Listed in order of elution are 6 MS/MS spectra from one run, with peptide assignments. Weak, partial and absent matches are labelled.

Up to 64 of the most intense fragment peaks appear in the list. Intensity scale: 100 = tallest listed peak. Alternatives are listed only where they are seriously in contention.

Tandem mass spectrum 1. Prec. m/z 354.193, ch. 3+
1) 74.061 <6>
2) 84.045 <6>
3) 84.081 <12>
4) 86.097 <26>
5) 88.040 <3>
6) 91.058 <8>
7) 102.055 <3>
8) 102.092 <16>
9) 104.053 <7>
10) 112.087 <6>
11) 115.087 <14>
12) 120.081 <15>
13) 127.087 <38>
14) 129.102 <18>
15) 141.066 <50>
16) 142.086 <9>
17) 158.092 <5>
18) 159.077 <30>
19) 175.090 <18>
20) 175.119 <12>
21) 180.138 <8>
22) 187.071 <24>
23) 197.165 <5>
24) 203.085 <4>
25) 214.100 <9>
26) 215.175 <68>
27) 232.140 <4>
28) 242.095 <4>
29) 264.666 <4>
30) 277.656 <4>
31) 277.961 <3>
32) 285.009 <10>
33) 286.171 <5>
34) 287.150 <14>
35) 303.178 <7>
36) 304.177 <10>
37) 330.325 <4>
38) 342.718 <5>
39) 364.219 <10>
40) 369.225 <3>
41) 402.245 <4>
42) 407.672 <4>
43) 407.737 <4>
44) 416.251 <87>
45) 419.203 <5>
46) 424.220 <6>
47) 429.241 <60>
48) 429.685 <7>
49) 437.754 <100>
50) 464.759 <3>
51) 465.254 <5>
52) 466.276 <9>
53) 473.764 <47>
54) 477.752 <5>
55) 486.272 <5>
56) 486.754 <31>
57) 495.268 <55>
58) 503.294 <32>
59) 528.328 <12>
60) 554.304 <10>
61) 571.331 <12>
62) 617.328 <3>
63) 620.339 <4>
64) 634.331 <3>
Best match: ADFRPK(+43.01)AGR
Chance of being right: 0.85
Not ruled out: another sequence or form - 0.15
Theoretical neutral mass: 1059.5574 Da
Source protein: Lysyl oxidase homolog 3 (LOXL3, P58215)
Location: 590-598
Organism: Homo sapiens
Interpreted peaks: imm. D (88.040), imm. R-17 (112.087), imm. F (120.081), y1-17 (158.092), a2 (159.077), y1 (175.119), b2 (187.071), y2 (232.140), y5-17(2+) (277.656), y5(2+) (286.171), y3 (303.178), y6(2+) (364.219), int DFR (419.203), y7-17(2+) (429.241), y7(2+) (437.754), y8-17(2+) (486.754), y8(2+) (495.268), y5-17 (554.304), y5 (571.331)

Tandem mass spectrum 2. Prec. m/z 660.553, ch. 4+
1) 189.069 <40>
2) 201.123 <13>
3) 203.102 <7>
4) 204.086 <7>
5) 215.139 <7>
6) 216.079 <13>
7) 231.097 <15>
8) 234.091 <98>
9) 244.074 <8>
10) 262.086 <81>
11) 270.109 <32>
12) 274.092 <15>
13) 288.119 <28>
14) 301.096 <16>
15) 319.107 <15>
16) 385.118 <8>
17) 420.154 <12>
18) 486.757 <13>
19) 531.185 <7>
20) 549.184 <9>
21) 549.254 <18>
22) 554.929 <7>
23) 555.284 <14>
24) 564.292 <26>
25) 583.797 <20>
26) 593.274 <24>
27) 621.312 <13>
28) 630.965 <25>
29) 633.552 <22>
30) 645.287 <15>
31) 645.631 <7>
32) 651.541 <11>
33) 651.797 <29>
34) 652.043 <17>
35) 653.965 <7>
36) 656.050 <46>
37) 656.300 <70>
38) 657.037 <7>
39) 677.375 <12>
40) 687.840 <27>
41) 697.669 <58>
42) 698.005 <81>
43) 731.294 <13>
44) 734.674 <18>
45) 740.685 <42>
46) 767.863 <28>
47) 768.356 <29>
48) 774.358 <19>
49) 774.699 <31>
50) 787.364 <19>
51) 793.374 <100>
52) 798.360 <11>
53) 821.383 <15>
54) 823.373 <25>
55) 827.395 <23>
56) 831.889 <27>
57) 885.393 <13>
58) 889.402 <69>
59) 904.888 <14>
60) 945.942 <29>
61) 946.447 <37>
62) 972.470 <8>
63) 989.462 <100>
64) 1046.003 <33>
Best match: C(+57.02)TGTELSLDQC(+57.02)AHH(+57.02)GTHITC(+57.02)KR
Chance of being right: 0.25
Not ruled out: C(+57.02)TGTELSLDQC(+57.02)AHHGTH(+57.02)ITC(+57.02)KR - 0.25; C(+57.02)TGTELSLDQC(+57.02)AH(+57.02)HGTHITC(+57.02)KR - 0.20; another sequence or form - 0.30
Localization is not certain.
Interpreted peaks for the first candidate: int LS (201.123), int TE-28 (203.102), int IT (215.139), int TE (231.097), a2 (234.091), b2-18 (244.074), b2 (262.086), int GTE-18 (270.109), int GTE (288.119), b3-18 (301.096), b3 (319.107), b4 (420.154), y8(2+) (486.757), b5-18 (531.185), y13(3+) (554.929), y4 (564.292), y9(2+) (583.797), y14(3+) (593.274), y15(3+) (630.965), prec-18(4+) (656.050), prec-17(4+) (656.300), y5 (677.375), y11(2+) (687.840), y17(3+) (697.669), y17(3+) 13C (698.005), y18(3+) (740.685), y12(2+) (767.863), y20(3+) (793.374), y13-17(2+) (823.373), y13(2+) (831.889), y14(2+) (889.402), y15(2+) (945.942), y15(2+) 13C (946.447), y16(2+) (989.462), y17(2+) (1046.003)

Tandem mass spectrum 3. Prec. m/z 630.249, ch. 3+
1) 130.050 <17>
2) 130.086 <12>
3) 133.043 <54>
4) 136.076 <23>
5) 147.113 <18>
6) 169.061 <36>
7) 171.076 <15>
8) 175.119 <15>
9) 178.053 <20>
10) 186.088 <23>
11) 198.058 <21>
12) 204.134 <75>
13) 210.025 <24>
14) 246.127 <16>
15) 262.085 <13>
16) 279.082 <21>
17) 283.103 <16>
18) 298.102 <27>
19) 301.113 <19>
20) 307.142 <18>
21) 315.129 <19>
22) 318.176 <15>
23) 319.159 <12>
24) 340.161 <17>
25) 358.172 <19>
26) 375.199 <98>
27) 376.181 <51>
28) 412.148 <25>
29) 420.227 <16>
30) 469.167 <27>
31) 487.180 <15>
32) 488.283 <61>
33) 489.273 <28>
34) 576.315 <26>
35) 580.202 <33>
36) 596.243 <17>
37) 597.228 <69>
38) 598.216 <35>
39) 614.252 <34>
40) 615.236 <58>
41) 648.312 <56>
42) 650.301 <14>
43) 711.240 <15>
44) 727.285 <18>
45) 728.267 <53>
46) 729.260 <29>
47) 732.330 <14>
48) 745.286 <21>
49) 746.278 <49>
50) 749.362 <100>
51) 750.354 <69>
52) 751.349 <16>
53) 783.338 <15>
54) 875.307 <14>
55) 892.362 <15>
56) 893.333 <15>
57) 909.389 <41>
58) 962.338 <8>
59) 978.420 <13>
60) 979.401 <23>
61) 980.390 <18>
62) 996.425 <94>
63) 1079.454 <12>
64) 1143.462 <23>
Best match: QGEN(+0.98)GQMM(+15.99)SC(+57.02)TC(+57.02)LGNGK
Chance of being right: 0.80
Not ruled out: QGENGQMM(+15.99)SC(+57.02)TC(+57.02)LGNGK at M+1 - 0.05
The 1 Da shift has two readings: isotope or deamidation.
Source protein: Fibronectin (FN1, P02751)
Location: 2358-2374
Organism: Homo sapiens
Interpreted peaks for the first candidate: y1-17 (130.086), imm. C(cam) (133.043), y1 (147.113), b2-17 (169.061), b2 (186.088), y2 (204.134), int C(+57.02)T (262.085), int MM(+15.99) (279.082), b3-17 (298.102), int N(+0.98)GQ (301.113), b3 (315.129), y3 (318.176), y4-17 (358.172), y4 (375.199), b4-18 (412.148), b5-18 (469.167), b5 (487.180), y5 (488.283), b6-18 (597.228), b6-17 (598.216), b6 (615.236), y6 (648.312), b7-18 (728.267), b7-17 (729.260), y7-17 (732.330), b7 (746.278), y7 (749.362), b8-18 (875.307), y8-17 (892.362), y8 (909.389), b9-18 (962.338), y9-18 (978.420), y9-17 (979.401), y9 (996.425), y10-64 (1079.454), y10 (1143.462)

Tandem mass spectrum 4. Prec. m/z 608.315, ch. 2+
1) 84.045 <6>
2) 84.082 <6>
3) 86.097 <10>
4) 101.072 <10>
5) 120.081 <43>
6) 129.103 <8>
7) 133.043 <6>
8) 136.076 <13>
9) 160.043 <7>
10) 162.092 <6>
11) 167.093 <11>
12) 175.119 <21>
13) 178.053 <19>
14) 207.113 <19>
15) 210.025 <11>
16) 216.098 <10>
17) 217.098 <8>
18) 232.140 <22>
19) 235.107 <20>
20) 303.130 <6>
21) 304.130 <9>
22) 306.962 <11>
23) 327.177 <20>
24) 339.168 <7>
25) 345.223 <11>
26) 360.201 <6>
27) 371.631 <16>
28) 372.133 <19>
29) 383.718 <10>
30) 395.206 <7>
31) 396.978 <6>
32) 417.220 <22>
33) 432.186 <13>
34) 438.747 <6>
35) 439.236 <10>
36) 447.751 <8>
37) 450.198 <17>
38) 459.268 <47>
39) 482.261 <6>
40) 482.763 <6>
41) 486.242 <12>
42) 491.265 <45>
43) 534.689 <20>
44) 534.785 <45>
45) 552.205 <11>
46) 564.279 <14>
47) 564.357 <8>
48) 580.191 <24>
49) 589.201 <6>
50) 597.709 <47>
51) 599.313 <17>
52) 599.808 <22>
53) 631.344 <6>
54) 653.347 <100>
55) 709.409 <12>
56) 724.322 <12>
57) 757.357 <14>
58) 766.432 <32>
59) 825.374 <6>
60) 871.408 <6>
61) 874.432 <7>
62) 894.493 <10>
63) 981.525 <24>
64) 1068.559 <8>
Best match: FSSQIH(+57.02)NLGR
Chance of being right: 0.90
Not ruled out: nothing close
Theoretical neutral mass: 1214.6156 Da
Source protein: Lysyl oxidase homolog 3 (LOXL3, P58215)
Location: 580-589
Organism: Homo sapiens
Interpreted peaks: imm. Q-17 (84.045), imm. L/I (86.097), imm. Q (101.072), imm. F (120.081), y1 (175.119), a2 (207.113), int SQ (216.098), b2-18 (217.098), y2 (232.140), b2 (235.107), int SSQ (303.130), b3-18 (304.130), y5(2+) (327.177), y3 (345.223), y6(2+) (383.718), b4-18 (432.186), y7-17(2+) (439.236), y7(2+) (447.751), b4 (450.198), y4 (459.268), y8-18(2+) (482.261), y8-18(2+) 13C (482.763), y8(2+) (491.265), y9(2+) (534.785), prec-18(2+) (599.313), prec-17(2+) (599.808), y5 (653.347), b6 (757.357), y6 (766.432), b7 (871.408), y7 (894.493), y8 (981.525), y9 (1068.559)

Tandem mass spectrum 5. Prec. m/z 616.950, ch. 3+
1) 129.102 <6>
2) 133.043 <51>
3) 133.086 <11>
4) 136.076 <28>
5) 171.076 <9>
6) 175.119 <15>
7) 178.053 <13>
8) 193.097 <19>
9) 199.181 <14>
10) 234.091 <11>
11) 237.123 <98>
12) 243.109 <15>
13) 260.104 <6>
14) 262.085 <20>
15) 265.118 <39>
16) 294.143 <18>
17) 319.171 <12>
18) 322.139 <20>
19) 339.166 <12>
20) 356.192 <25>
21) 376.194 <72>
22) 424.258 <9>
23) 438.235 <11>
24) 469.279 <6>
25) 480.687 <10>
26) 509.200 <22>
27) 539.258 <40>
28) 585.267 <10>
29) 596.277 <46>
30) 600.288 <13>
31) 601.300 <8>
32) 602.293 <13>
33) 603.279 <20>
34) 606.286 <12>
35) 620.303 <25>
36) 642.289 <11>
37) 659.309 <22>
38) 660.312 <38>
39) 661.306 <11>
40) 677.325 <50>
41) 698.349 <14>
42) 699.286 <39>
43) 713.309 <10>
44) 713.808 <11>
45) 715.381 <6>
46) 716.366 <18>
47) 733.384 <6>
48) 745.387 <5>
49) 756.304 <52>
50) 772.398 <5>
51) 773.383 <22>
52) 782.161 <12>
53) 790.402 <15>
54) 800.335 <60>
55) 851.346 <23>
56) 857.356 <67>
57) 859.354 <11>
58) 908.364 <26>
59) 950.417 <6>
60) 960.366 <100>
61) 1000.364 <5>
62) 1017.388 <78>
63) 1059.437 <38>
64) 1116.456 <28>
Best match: not identified

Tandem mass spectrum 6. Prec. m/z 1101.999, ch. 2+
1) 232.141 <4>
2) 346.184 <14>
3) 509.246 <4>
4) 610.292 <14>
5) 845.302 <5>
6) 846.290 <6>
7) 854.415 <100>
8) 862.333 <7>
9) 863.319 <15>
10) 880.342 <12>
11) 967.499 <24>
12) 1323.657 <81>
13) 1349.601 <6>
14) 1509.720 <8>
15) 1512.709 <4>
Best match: TYGGNSNGEPC(+57.02)VLPFTYNGR
Chance of being right: 0.90
Not ruled out: nothing close
Theoretical neutral mass: 2201.9800 Da
Source protein: Fibronectin (FN1, P02751)
Location: 350-369
Organism: Homo sapiens
Interpreted peaks: y2 (232.141), y3 (346.184), y4 (509.246), y5 (610.292), y7 (854.415), b9-18 (862.333), b9-17 (863.319), b9 (880.342), y8 (967.499), y11 (1323.657), y13 (1509.720)

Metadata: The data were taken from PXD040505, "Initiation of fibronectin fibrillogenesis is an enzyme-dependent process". Sampled organism(s): Homo sapiens. Digested with trypsin. For these spectra the fragmentation method was HCD.